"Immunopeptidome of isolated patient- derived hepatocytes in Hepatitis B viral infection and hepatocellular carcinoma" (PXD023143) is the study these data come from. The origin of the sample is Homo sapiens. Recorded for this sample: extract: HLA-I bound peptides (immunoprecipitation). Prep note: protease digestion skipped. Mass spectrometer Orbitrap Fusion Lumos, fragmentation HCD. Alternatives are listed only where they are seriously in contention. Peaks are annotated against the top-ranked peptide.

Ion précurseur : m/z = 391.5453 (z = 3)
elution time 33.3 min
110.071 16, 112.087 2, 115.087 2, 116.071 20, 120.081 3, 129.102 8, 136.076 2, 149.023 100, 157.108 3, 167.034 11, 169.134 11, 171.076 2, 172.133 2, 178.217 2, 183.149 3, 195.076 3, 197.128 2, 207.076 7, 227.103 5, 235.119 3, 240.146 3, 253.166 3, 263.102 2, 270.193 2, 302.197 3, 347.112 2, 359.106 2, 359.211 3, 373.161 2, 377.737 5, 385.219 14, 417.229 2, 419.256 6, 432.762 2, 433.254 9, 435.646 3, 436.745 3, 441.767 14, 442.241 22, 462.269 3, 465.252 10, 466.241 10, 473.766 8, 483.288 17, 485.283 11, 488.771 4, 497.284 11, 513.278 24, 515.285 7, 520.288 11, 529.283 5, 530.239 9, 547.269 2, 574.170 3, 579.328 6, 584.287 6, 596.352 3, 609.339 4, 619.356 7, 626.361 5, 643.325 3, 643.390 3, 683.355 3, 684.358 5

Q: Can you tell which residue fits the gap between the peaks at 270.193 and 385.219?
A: A difference of 115.026 is observed; it matches aspartate (D), residue mass 115.027.

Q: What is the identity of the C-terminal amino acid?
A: Proline, P.

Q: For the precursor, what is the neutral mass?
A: Take the m/z, subtract 1.00728, multiply what remains by 3, and you get 1171.614 Da.

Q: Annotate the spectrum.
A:
116.071  y1
547.269  y4
270.193  b2
385.219  b3
442.241  b4
513.278  b5
626.361  b6
465.252  b8²⁺
529.283  b9²⁺
227.103  y2-NH3
530.239  y4-NH3
596.352  y5-CH4SO
643.325  y5-NH3
253.166  b2-NH3
609.339  b6-NH3
485.283  a5
417.229  int. IRM(+15.99)
112.087  R-NH3 immonium

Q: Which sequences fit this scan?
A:
1) RLDGAIRM(+15.99)QP: 0.99

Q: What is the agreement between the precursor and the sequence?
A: m/z calculated: 391.5450. Resulting error: +0.8 ppm.

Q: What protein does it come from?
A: 3-hydroxyacyl-CoA dehydrogenase type-2 (HSD17B10, Q99714), residues 252 to 261.

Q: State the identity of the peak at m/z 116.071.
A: It is y1 at m/z 116.071: the last residue (P), charge 1+.